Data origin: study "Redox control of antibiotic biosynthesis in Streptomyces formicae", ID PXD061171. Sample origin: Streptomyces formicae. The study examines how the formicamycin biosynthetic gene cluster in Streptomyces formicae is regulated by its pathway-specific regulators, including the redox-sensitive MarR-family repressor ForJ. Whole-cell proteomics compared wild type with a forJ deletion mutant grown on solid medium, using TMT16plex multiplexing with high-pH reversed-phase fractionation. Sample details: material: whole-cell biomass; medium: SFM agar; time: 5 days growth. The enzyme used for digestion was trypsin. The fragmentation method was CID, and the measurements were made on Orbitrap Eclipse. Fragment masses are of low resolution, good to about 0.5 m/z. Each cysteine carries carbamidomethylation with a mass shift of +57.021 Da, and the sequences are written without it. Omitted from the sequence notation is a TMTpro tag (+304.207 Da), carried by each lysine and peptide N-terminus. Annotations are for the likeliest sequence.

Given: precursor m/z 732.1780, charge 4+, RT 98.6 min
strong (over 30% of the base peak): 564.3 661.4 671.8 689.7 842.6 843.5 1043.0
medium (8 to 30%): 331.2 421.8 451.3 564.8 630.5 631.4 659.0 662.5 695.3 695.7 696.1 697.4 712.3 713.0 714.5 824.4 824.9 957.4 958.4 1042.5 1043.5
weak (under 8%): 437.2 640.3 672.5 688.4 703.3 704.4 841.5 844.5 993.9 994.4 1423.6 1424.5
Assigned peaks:
451.3	y1
564.3	y2
661.4	y3
331.2	y3++
714.5	y11++
824.4	y13++
994.4	y16++
1043.0	y17++
630.5	b3
842.6	b5
421.8	b5++
662.5	y3 M+1
843.5	b5 M+1
Peptide matches: {"VLIVIPPELGYGDQPPQGSPIK": 0.90}
Modified residues: only the fixed ones
Precursor error: -1.5 ppm
Intensity explained: 50%
Bond coverage: 8 of 21
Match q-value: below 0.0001
Protein's organism: Streptomyces formicae
Precursor neutral mass: 2924.683 Da
Order taken from the database: V1-I3, V4-I5, P7-L9, G10-Y11, G12-S19